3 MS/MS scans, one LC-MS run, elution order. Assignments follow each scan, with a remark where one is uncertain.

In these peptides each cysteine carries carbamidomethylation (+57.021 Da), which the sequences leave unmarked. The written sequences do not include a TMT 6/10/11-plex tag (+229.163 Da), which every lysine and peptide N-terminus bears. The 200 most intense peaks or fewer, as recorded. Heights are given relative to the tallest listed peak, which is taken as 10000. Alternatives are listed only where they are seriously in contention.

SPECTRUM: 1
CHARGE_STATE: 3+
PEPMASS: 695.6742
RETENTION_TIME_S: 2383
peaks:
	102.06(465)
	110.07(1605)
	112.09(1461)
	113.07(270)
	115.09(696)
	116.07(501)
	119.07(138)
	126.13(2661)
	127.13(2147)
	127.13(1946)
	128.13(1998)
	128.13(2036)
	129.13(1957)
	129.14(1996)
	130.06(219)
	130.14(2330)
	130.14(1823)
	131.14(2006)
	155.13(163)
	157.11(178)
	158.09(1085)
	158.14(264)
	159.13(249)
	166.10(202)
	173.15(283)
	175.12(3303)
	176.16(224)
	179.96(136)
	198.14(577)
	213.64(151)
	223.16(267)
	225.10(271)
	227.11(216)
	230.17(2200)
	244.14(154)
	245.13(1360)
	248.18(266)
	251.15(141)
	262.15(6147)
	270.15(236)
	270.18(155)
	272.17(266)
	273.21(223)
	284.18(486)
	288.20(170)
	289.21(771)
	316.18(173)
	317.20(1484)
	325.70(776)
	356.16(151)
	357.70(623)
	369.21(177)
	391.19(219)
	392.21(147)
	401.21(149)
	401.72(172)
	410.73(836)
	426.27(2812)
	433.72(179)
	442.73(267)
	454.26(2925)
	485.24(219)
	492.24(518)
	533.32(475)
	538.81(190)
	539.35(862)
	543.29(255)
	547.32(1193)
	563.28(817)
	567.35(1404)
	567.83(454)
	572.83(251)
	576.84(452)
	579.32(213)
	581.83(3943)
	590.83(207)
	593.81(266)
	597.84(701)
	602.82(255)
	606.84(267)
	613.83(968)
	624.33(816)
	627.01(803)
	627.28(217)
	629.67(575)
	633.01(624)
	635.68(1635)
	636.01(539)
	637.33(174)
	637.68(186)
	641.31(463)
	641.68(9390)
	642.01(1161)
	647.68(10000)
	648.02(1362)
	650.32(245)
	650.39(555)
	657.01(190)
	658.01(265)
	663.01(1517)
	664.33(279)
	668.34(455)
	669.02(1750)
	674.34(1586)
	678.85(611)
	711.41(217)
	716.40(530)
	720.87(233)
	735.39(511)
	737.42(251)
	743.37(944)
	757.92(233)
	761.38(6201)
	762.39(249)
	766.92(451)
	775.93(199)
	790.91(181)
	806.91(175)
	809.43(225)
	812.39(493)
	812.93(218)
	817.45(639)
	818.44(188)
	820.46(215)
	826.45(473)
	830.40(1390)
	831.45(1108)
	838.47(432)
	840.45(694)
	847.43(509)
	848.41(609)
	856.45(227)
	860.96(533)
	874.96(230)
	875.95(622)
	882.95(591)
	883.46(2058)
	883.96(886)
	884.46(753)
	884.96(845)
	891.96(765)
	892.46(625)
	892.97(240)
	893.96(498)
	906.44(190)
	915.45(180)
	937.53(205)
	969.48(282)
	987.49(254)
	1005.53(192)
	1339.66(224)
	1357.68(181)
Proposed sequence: SHLM[Oxidation]S[Phospho]TVRSPTATESR
Confidence in the match: toss-up
Other contenders: SHLM[Oxidation]STVRS[Phospho]PTATESR (long shot); SHLM[Oxidation]ST[Phospho]VRSPTATESR (long shot)
Ions assigned, assuming the first:
- 102.06: immonium E
- 110.07: immonium H
- 112.09: immonium R-NH3
- 126.13: reporter
- 127.13: reporter
- 127.13: reporter
- 128.13: reporter
- 128.13: reporter
- 129.13: reporter
- 129.14: reporter
- 130.14: reporter
- 130.14: reporter
- 131.14: reporter
- 157.11: y1-H2O
- 158.09: y1-NH3
- 175.12: y1
- 230.17: cleaved tag
- 244.14: y2-H2O
- 245.13: y2-NH3
- 262.15: y2
- 270.15: internal PTA
- 284.18: b3++
- 289.21: a1
- 317.20: b1
- 357.70: b4++
- 391.19: y3
- 392.21: b5-H3PO4++
- 426.27: a2
- 442.73: b6-H3PO4++
- 454.26: b2
- 492.24: y4
- 539.35: a3
- 543.29: y10-H2O++
- 563.28: y5
- 567.35: b3
- 593.81: y11-H2O++
- 602.82: y11++
- 613.83: b9-H3PO4++
- 637.33: y12-H3PO4++
- 650.39: b4-CH4SO
- 663.01: precursor-H3PO4+++
- 664.33: y6
- 674.34: precursor-CH4SO+++
- 743.37: y7-H2O
- 761.38: y7
- 762.39: y7 13C
- 830.40: y8-H2O
- 848.41: y8
- 987.49: y9-NH3

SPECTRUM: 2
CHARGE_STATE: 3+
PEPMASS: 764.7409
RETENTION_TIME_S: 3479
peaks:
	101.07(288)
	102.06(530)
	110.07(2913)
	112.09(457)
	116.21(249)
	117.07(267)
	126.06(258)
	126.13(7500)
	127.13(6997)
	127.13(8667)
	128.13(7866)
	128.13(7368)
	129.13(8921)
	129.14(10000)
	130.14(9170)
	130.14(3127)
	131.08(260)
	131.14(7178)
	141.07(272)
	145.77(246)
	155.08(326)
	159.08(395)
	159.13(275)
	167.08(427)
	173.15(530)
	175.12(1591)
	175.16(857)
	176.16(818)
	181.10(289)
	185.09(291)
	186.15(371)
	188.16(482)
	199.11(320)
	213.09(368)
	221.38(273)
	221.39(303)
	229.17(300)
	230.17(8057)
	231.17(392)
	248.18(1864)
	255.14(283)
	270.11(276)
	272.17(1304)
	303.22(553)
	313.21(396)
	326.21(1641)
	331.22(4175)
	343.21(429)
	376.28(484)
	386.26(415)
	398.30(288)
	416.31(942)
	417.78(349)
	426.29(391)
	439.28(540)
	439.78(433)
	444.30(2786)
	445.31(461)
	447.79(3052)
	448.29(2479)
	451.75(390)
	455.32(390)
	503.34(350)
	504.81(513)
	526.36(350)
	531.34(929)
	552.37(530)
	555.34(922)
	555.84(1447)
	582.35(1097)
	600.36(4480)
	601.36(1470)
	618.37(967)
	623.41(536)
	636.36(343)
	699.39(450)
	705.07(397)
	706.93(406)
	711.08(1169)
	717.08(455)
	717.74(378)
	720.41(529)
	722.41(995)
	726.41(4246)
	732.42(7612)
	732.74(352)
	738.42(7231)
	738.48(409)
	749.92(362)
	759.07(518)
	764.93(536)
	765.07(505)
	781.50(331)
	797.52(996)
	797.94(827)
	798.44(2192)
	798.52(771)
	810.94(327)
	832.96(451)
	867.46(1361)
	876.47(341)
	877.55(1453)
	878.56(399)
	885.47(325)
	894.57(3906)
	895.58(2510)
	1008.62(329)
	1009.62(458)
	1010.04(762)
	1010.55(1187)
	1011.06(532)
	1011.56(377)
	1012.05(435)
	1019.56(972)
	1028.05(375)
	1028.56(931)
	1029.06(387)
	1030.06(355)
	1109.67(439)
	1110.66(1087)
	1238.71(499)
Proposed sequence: TLSS[Phospho]PTGTETNPPKAPR
Confidence in the match: very likely
Other contenders: TLSSPT[Phospho]GTETNPPKAPR (long shot)
Ions assigned, assuming the first:
- 102.06: immonium E
- 112.09: immonium R-NH3
- 126.13: reporter
- 127.13: reporter
- 127.13: reporter
- 128.13: reporter
- 128.13: reporter
- 129.13: reporter
- 129.14: reporter
- 130.14: reporter
- 130.14: reporter
- 131.14: reporter
- 175.12: y1
- 230.17: cleaved tag
- 231.17: cleaved tag 13C
- 255.14: y2-NH3
- 272.17: y2
- 303.22: a1
- 331.22: b1
- 343.21: y3
- 416.31: a2
- 426.29: b2-H2O
- 439.28: y6-NH3++
- 439.78: y6-NH3++ 13C
- 444.30: b2
- 445.31: b2 13C
- 447.79: y6++
- 448.29: y6++ 13C
- 503.34: a3
- 504.81: y7++
- 526.36: internal PKA
- 531.34: b3
- 552.37: internal PPK
- 555.34: y8++
- 600.36: b4-H3PO4
- 601.36: b4-H3PO4 13C
- 623.41: internal PPKA
- 759.07: precursor-NH3+++
- 797.52: y5
- 797.94: y13++
- 798.52: y5 13C
- 877.55: y6-NH3
- 878.56: y6-NH3 13C
- 894.57: y6
- 895.58: y6 13C
- 1008.62: y7
- 1109.67: y8
- 1238.71: y9

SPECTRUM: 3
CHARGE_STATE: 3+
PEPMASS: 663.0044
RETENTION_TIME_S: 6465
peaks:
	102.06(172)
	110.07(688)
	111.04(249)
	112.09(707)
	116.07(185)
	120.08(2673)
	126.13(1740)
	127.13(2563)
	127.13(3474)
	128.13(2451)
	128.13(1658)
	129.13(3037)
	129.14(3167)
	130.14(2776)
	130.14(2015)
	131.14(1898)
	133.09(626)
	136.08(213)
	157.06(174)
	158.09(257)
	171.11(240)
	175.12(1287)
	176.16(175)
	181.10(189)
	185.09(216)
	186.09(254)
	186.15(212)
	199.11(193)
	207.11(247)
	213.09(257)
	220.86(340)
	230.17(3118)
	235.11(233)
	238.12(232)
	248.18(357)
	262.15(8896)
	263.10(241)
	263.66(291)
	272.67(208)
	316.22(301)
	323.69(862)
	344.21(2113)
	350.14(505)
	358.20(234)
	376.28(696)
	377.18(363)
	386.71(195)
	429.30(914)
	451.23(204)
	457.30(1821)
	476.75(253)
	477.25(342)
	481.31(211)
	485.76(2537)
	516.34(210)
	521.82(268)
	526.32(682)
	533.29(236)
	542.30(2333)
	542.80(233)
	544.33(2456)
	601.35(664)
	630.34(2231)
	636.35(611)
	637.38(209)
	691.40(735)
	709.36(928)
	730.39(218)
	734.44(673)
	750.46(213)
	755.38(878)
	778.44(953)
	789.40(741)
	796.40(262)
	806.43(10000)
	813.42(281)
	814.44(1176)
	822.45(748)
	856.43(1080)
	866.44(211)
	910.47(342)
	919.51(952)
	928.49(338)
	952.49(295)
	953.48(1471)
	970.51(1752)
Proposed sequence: NLSFDIPTGS[Phospho]LRDSR
Confidence in the match: very likely
Ions assigned:
- 112.09: immonium R-NH3
- 120.08: immonium F
- 126.13: reporter
- 127.13: reporter
- 127.13: reporter
- 128.13: reporter
- 128.13: reporter
- 129.13: reporter
- 129.14: reporter
- 130.14: reporter
- 130.14: reporter
- 131.14: reporter
- 158.09: y1-NH3
- 171.11: internal PT-CO
- 175.12: y1
- 181.10: internal PT-H2O
- 199.11: internal PT
- 207.11: internal SF-CO
- 230.17: cleaved tag
- 235.11: internal SF
- 262.15: y2
- 263.10: internal FD
- 316.22: a1
- 323.69: y5++
- 344.21: b1
- 350.14: internal SFD
- 358.20: y6-H3PO4++
- 377.18: y3
- 386.71: y7-H3PO4++
- 429.30: a2
- 457.30: b2
- 485.76: y9-H3PO4++
- 516.34: a3
- 526.32: b3-H2O
- 542.30: y10-H3PO4++
- 542.80: y10-H3PO4++ 13C
- 544.33: b3
- 630.34: precursor-H3PO4+++
- 691.40: b4
- 789.40: b5-NH3
- 806.43: b5
- 814.44: b13-H3PO4++
- 919.51: b6
- 970.51: y9-H3PO4

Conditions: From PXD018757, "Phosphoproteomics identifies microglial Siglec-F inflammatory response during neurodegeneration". The sample material stems from Mus musculus. Urea lysis, trypsin digestion, TMT 6/10-plex labelling, pTyr IP plus IMAC, pSer/pThr motif IP, high-pH fractionation, Fe-NTA; nanoLC-MS/MS on Q Exactive Plus/HF-X Orbitrap, HCD. Sample details: method: TMT labelled, phosphopeptide enrichment, LC-MS/MS. Protein digestion was performed with trypsin. Fragmentation = HCD.